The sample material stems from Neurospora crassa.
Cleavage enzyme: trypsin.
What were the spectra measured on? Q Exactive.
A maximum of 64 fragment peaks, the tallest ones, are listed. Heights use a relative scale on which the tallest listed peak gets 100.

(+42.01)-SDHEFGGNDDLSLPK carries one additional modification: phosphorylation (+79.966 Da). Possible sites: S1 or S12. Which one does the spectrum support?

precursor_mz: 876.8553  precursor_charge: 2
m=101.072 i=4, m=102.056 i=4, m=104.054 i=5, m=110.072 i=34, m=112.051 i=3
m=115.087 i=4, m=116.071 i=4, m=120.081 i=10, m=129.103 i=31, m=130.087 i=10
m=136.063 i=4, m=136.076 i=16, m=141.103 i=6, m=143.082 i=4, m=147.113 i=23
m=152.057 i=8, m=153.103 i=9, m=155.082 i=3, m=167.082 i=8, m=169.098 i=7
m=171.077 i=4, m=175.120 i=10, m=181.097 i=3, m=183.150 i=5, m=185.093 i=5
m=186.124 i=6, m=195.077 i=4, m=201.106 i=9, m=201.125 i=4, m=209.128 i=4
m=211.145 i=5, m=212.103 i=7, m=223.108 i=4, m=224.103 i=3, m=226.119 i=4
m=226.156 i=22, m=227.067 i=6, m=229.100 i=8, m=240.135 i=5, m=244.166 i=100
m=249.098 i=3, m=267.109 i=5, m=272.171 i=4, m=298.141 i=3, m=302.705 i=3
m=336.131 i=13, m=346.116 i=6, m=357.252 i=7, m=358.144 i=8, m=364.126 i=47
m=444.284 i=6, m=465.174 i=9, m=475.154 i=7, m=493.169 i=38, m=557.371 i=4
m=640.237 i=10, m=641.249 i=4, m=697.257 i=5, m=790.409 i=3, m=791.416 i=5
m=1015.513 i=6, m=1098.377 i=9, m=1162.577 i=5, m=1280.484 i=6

The position is S1, as in (+42.01)-S(+79.97)DHEFGGNDDLSLPK. Placement on S1 fits y4 at 444.284, y10 at 1015.513 and y11 at 1162.577; placement on S12 does not.

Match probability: 99%
Fragment assignments: imm(E) = 102.06, imm(H) = 110.07, imm(F) = 120.08, y1-H2O = 129.10, y1-NH3 = 130.09, y1 = 147.11, int LP-CO = 183.15, int LS = 201.13, int LP = 211.15, y2-H2O = 226.16, b2-H3PO4 = 227.07, y2 = 244.17, int HE-H2O = 249.10, int HE = 267.11, y3 = 357.25, b3-H3PO4 = 364.13, y4 = 444.28, b4-H3PO4 = 493.17, y5 = 557.37, b5-H3PO4 = 640.24, b6-H3PO4 = 697.26, y10 = 1015.51, b10-H3PO4 = 1098.38, y11 = 1162.58